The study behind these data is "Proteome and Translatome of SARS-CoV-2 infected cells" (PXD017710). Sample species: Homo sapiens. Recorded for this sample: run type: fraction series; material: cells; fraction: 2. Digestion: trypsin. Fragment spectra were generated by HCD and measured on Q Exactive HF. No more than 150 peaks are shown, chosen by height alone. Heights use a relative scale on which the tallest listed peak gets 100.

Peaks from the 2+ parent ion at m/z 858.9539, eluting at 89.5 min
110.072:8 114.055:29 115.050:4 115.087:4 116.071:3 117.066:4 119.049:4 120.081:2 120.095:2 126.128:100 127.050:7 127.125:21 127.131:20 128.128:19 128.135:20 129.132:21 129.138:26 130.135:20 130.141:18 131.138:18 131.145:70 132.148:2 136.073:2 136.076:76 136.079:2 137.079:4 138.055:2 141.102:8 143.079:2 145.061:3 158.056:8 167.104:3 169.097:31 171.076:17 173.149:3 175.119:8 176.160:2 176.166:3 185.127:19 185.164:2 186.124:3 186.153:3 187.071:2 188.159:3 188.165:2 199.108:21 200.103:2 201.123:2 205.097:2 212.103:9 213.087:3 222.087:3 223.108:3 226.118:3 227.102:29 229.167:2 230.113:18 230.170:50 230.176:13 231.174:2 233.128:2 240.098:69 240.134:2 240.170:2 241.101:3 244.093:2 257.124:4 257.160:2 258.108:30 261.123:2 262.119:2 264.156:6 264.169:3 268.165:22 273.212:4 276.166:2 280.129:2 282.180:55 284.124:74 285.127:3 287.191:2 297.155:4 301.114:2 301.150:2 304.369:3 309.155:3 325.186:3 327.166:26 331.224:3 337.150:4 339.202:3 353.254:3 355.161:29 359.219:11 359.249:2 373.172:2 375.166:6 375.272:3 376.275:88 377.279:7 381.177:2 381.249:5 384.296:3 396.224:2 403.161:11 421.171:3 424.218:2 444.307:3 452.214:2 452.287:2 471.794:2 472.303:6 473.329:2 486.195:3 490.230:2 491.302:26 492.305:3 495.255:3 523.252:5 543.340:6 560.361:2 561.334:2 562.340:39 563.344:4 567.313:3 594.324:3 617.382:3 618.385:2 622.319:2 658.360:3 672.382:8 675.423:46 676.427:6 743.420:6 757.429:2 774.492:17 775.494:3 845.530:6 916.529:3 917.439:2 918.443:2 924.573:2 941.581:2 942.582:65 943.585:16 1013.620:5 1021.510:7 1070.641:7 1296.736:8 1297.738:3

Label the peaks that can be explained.
- y1 +K[TMT6plex], 376.275
- y2 +D, 491.302
- y3 +A, 562.340
- y4 +L, 675.423
- y5 +V, 774.492
- y6 +A, 845.530
- y7 +P, 942.582
- y7²⁺, 471.794
- y8 +A, 1013.620
- y9 +G, 1070.641
- y11 +PE, 1296.736
- b1 +[Acetyl]-A, 114.055
- b2 +G, 171.076
- b3 +S, 258.108
- b4 +Y, 421.171
- y1-NH3, 359.249
- y7-H2O, 924.573
- b3-H2O, 240.098
- b4-H2O, 403.161
- a2, 143.079
- a3, 230.113
- int(GS-CO), 117.066
- int(GS-H2O), 127.050
- int(AP-CO), 141.102
- int(GS), 145.061
- int(AP), 169.097
- int(LA), 185.127
- int(EG), 187.071
- int(PE-CO), 199.108
- int(GAP), 226.118
- int(PE), 227.102
- int(YP-CO), 233.128
- int(APA), 240.134
- int(YP), 261.123
- int(PAV), 268.165
- int(PEG), 284.124
- int(GAPA), 297.155
- int(APAV), 339.202
- int(PEGA), 355.161
- int(PAVL), 381.249
- int(PEGAP), 452.214
- int(PAVLA), 452.287
- int(PEGAPA), 523.252
- int(PAVLAD), 567.313
- immonium Y, 136.076
- intact tag, 230.170
- reporter ion, 126.128
- reporter ion, 127.125
- reporter ion, 127.131
- reporter ion, 128.128
- reporter ion, 128.135
- reporter ion, 129.132
- reporter ion, 129.138
- reporter ion, 130.135
- reporter ion, 130.141
- reporter ion, 131.138
- reporter ion, 131.145
- reporter ion M+1, 132.148
- immonium Y M+1, 137.079
- intact tag M+1, 231.174
- b3-H2O M+1, 241.101
- int(PEG) M+1, 285.127
- y1 M+1, 377.279
- y2 M+1, 492.305
- y3 M+1, 563.344
- y4 M+1, 676.427
- y5 M+1, 775.494
- y7 M+1, 943.585
- y11 M+1, 1297.738

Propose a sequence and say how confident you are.
1. [Acetyl]-AGSYPEGAPAVLADK[TMT6plex], 99%

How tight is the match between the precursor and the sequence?
A theoretical m/z of 858.9539 puts the error at 0.0 ppm.

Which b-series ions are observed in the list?
b1, b2, b3 and b4.

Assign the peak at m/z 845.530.
For m/z 845.530, the assignment is y6: the last 6 residues (AVLADK), charge 1+.

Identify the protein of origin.
tRNA N(3)-cytidine methyltransferase METTL2A (METTL2A, Q96IZ6), residues 2 to 16.